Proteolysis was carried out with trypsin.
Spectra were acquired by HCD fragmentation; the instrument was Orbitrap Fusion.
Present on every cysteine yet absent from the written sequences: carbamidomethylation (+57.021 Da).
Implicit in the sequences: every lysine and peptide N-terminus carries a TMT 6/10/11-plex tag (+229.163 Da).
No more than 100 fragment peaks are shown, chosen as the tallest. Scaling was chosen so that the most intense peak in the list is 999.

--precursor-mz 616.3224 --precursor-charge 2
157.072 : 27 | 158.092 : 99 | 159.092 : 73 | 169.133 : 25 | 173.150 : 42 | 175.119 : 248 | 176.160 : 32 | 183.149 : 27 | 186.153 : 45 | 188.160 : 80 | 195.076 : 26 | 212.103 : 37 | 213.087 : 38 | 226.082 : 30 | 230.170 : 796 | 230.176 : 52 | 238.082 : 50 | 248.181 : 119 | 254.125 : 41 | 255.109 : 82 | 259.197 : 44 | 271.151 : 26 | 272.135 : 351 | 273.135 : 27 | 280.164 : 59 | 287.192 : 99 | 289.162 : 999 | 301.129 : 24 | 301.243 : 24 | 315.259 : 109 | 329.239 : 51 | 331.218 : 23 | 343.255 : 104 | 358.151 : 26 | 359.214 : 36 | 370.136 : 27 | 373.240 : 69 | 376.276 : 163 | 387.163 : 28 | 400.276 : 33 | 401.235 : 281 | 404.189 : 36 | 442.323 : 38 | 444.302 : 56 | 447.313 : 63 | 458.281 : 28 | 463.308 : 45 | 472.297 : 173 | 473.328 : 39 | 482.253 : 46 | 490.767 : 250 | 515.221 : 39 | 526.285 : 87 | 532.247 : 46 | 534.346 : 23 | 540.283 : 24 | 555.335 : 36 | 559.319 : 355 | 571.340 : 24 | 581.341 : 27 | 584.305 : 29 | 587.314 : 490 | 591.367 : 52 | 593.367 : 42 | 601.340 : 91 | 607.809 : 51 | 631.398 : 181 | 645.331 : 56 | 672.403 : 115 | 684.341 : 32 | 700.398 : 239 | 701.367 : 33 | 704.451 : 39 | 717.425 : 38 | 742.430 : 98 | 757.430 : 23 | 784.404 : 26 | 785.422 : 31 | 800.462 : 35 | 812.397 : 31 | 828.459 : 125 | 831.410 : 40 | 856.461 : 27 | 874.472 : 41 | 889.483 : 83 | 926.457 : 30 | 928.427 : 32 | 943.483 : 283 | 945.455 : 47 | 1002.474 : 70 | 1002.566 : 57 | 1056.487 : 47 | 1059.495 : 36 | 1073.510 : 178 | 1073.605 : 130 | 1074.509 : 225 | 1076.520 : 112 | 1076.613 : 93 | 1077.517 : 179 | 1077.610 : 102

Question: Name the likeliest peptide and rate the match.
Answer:
1. GNWLQDNR (confidence 99%)

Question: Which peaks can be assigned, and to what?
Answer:
158.092 → y1-NH3+
159.092 → imm. W
175.119 → y1+
230.170 → whole tag
259.197 → a1+
271.151 → y2-H2O+
272.135 → y2-NH3+
273.135 → internal NW-CO
287.192 → b1+
289.162 → y2+
301.129 → internal NW
373.240 → a2+
387.163 → y3-NH3+
401.235 → b2+
404.189 → y3+
515.221 → y4-NH3+
532.247 → y4+
559.319 → a3+
587.314 → b3+
607.809 → precursor-NH3++
645.331 → y5+
672.403 → a4+
700.398 → b4+
800.462 → a5+
828.459 → b5+
831.410 → y6+
926.457 → b6-NH3+
928.427 → y7-NH3+
943.483 → b6+
945.455 → y7+

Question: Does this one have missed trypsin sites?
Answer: Zero.